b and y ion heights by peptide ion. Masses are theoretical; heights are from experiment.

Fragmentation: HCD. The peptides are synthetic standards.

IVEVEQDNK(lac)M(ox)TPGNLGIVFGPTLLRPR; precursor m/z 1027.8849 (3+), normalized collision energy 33
- 854.007;100 y16^2
- 213.160;74 b2
- 342.202;71 b3
- 904.531;45 y17^2
- 455.285;39 y8^2
- 1135.128;35 y20^2
- 1321.192;35 y23^2
- 578.353;34 y10^2
- 528.819;34 y9^2
- 1192.641;31 y21^2
- 1256.671;30 y22^2
- 978.048;28 y18^2
- 1435.247;18 y25^2
- 175.119;17 y1
- 1370.726;16 y24^2
- 1078.106;15 y19^2
- 663.406;14 y12^2
- 272.172;14 y2
- 441.271;13 b4
- 426.774;10 y7^2
- 1405.741;10 b25^2
- 805.480;6 y15^2
- 1056.631;5 y9
- 634.896;5 y11^2
- 776.970;5 y14^2
- 719.948;4 y13^2
- 909.563;4 y8
- 1484.782;4 y26^2
- 1155.700;4 y10
- 570.313;3 b5
- 813.399;3 b7
- 327.724;2 y5^2

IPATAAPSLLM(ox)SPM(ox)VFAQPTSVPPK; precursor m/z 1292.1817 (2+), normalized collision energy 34
- 282.181;100 b3
- 147.113;11 y1
- 527.319;7 y5
- 454.266;4 b5
- 628.366;4 y6
- 383.229;3 b4
- 1858.944;3 b18
- 440.287;2 y4
- 1501.772;2 y14
- 525.303;2 b6
- 244.166;1 y2
- 211.144;1 b2

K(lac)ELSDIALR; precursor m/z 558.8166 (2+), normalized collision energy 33
- 787.467;100 y7
- 674.383;47 y6
- 916.510;43 y8
- 330.166;32 b2
- 472.324;27 y4
- 175.119;15 y1
- 443.250;11 b3
- 587.351;10 y5
- 359.240;8 y3
- 288.203;3 y2
- 645.309;2 b5
- 530.282;1 b4
- 829.430;1 b7
- 758.393;1 b6

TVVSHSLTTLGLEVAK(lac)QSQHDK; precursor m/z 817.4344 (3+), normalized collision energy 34
- 1013.501;100 y8
- 1096.600;71 b11
- 201.123;62 b2
- 942.464;60 y7
- 1112.569;55 y9
- 614.289;51 y5
- 262.140;38 y2
- 399.199;37 y3
- 742.348;34 y6
- 1411.718;30 y12
- 1241.612;29 y10
- 1338.726;29 b13
- 147.113;25 y1
- 926.494;18 b9
- 1209.684;17 b12
- 1039.578;17 b10
- 825.446;15 b8
- 724.399;15 b7
- 507.254;13 y8^2
- 1354.696;13 y11
- 471.736;11 y7^2
- 556.788;10 y9^2
- 548.803;10 b11^2
- 300.192;10 b3
- 611.315;10 b6
- 527.257;10 y4
- 524.283;8 b5
- 1508.832;8 b15
- 1076.056;8 y19^2
- 1125.590;6 y20^2

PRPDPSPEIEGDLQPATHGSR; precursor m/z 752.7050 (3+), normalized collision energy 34
- 725.369;100 y7
- 466.241;39 b4
- 876.421;33 b8
- 1290.596;23 b12
- 175.119;18 y1
- 650.326;17 b6
- 363.188;17 y7^2
- 853.427;15 y8
- 645.802;13 b12^2
- 1138.560;13 y11
- 628.316;8 y6
- 1403.680;8 b13
- 438.714;7 b8^2
- 254.161;7 b2
- 1118.548;7 b10
- 1267.603;7 y12
- 966.512;6 y9
- 456.231;6 y4
- 1531.739;6 b14
- 319.172;4 y3
- 1081.538;4 y10
- 1175.569;4 b11
- 588.288;3 b11^2
- 559.777;3 b10^2

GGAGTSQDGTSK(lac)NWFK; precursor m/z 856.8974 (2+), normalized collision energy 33
- 1154.548;100 y9
- 1039.521;93 y8
- 1369.638;67 y11
- 594.303;59 y4
- 294.181;58 y2
- 881.452;54 y6
- 147.113;44 y1
- 480.261;43 y3
- 1282.606;28 y10
- 186.087;26 b3
- 794.420;23 y5
- 243.109;21 b4
- 982.499;19 y7
- 344.156;14 b5
- 431.188;6 b6

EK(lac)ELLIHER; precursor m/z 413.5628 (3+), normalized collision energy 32
- 441.220;100 y3
- 554.305;51 y4
- 221.114;32 y3^2
- 334.198;26 y5^2
- 667.389;20 y5
- 304.162;19 y2
- 390.740;19 y6^2
- 277.656;18 y4^2
- 455.261;15 y7^2
- 175.119;15 y1
- 330.166;6 b2
- 780.473;4 y6
- 459.209;3 b3
- 572.293;3 b4
- 909.515;1 y7
- 468.263;1 b7^2
- 685.377;1 b5
- 286.650;1 b4^2
- 798.461;1 b6

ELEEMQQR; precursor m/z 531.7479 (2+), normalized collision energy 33
- 820.362;100 y6
- 691.319;75 y5
- 562.277;66 y4
- 175.119;48 y1
- 431.236;45 y3
- 303.178;31 y2
- 243.134;20 b2
- 933.446;6 y7
- 372.177;4 b3
- 281.642;2 y4^2
- 467.227;2 y7^2